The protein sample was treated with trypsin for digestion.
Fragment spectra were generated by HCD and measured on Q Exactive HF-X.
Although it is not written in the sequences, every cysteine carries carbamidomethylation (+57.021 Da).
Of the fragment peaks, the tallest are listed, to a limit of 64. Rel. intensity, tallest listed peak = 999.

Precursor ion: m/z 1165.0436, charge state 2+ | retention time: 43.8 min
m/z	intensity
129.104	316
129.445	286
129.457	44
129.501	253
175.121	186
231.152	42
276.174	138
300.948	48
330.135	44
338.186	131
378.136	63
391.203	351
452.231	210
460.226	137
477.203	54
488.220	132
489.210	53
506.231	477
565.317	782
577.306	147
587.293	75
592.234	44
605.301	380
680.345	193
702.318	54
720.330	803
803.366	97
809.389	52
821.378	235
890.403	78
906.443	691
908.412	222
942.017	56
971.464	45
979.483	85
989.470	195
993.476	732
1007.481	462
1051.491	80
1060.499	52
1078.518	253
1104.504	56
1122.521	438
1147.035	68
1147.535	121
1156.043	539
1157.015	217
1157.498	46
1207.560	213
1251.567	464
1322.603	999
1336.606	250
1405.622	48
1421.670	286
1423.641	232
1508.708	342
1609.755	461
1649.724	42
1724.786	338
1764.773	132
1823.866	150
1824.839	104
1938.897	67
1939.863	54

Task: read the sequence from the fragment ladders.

The precursor is at m/z 1165.0436, its charge is 2+, and its neutral mass is 2328.073 Da.

The y ions, taken from the C-terminus, build up from water plus a proton (19.018):
y1 175.121: +156.103 = R
y2 338.186: +163.065 = Y
y3 452.231: +114.045 = N
y4 565.317: +113.086 = L/I
y5 680.345: +115.028 = D
y6 809.389: +129.044 = E
y7 906.443: +97.054 = P
y8 993.476: +87.033 = S
y9 1122.521: +129.045 = E
y10 1251.567: +129.046 = E
y11 1322.603: +71.036 = A
y12 1421.670: +99.067 = V
y13 1508.708: +87.038 = S
y14 1609.755: +101.047 = T
y15 1724.786: +115.031 = D
y16 1823.866: +99.080 = V
y17 1938.897: +115.031 = D
Step from the final y ion to the whole peptide (MH+): 390.18 = an unread stretch

b ladder (N-terminus first), start = proton (1.007):
b2 276.174: +275.167 = perhaps F + K (order unknown)
b3 391.203: +115.029 = D
b4 506.231: +115.028 = D
b5 605.301: +99.070 = V
b6 720.330: +115.029 = D
b7 821.378: +101.048 = T
b8 908.412: +87.034 = S
b9 1007.481: +99.069 = V
b10 1078.518: +71.037 = A
b11 1207.560: +129.042 = E
b12 1336.606: +129.046 = E
b13 1423.641: +87.035 = S
b? 1764.773: +341.132 = an unread stretch

Reading, N- to C-terminus: [gap 275.167]DDVDTSVAEESPEDLNYR (unresolved stretches are given as masses). L = Leu or Ile.

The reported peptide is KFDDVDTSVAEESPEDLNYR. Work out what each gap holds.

275.167: KF, 275.163 by calculation
Peptide mass: 2328.039 Da (calculated).

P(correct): 0.99
Peaks accounted for: y1 = 175.121, y2 = 338.186, y3 = 452.231, y4 = 565.317, y5 = 680.345, y6 = 809.389, y7 = 906.443, y8 = 993.476, y9 = 1122.521, y10 = 1251.567, y11 = 1322.603, y12 = 1421.670, y13 = 1508.708, y14 = 1609.755, y15 = 1724.786, y16 = 1823.866, y17 = 1938.897, b2 = 276.174, b3 = 391.203, b4 = 506.231, b5 = 605.301, b6 = 720.330, b7 = 821.378, b8 = 908.412, b9 = 1007.481, b10 = 1078.518, b11 = 1207.560, b12 = 1336.606, b13 = 1423.641, b16 = 1764.773, y9-H2O = 1104.504, b4-H2O = 488.220, b4-NH3 = 489.210, b5-H2O = 587.293, b6-H2O = 702.318, b7-H2O = 803.366, b8-H2O = 890.403, b9-H2O = 989.470, b10-H2O = 1060.499, b13-H2O = 1405.622, a5 = 577.306, a9 = 979.483, prec-H2O 2+ = 1156.043, DDV internal = 330.135, FDD internal = 378.136, FDDV internal = 477.203